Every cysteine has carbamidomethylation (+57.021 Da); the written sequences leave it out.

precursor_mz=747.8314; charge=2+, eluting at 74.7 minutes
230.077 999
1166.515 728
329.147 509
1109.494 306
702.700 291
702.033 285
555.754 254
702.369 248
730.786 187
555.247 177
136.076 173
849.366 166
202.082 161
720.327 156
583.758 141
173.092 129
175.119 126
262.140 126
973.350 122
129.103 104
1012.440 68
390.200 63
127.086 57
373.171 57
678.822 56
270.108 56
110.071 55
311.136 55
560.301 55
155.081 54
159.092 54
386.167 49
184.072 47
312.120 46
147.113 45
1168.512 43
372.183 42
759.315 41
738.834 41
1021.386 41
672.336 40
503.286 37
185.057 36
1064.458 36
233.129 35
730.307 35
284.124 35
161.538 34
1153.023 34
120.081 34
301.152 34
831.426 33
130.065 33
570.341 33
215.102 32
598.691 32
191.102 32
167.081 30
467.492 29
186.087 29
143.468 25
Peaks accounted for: 127.09 -> int GP-CO, 129.10 -> y1-H2O, 136.08 -> imm(Y), 147.11 -> y1, 155.08 -> int GP, 202.08 -> a2, 215.10 -> int DV, 230.08 -> b2, 262.14 -> y2, 301.15 -> a3, 311.14 -> b3-H2O, 312.12 -> b3-NH3, 329.15 -> b3, 373.17 -> y3-NH3, 386.17 -> b4, 390.20 -> y3, 503.29 -> y4, 555.25 -> y9++, 560.30 -> y5, 583.76 -> y10++, 720.33 -> y6, 738.83 -> precursor-H2O++, 849.37 -> y7, 1012.44 -> y8, 1109.49 -> y9, 1166.52 -> y10
Best match: NDVGPYECGIQN[+0.9840]K - 98%
Modified residues: deamidation on N12; Formula: C62H95N17O24S; Monoisotopic mass: 1493.6457 Da; Bond coverage: 11 of 12

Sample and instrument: The biological material was derived from Homo sapiens. Conditions of this sample: material: colorectal tissue, microdissected cells (FFPE); clinical group: cancer. The technique used to fragment the peptides was HCD.